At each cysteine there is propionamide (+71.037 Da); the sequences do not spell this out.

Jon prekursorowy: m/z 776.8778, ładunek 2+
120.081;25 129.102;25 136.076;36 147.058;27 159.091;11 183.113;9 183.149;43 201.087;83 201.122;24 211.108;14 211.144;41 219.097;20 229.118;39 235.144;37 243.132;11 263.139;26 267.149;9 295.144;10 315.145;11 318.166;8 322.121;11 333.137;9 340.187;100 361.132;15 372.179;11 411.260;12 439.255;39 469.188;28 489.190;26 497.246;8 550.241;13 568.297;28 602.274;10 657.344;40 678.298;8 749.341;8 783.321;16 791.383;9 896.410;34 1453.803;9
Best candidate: FFCWQIPIEVEA (firm)
Formula: C75H105N15O19S; Calculated mass: 1551.7432 Da; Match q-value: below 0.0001; From protein: NPC intracellular cholesterol transporter 2 (NPC2, P79345); Taxon: Bos taurus; Stretches of unproven order: W4-Q5, P7-E9, E11-A12
Fragment assignments: {"120.081": "imm. F", "159.091": "imm. W", "201.087": "y2-H2O", "219.097": "y2", "267.149": "a2", "295.144": "b2", "318.166": "y3", "340.187": "internal PIE", "439.255": "internal PIEV", "469.188": "b3", "489.190": "internal CWQ", "568.297": "internal PIEVE", "602.274": "internal CWQI", "657.344": "y6", "783.321": "b5", "896.410": "b6"}

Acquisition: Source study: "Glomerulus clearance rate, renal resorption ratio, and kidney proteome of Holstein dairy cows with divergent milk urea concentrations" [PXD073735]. Sample organism: Bos taurus. Sample details: strain: German Holstein; material: kidney cortex and medulla; medium: total mixed ration, 15% crude protein. The sample was digested using trypsin. MS/MS acquired on Q Exactive HF.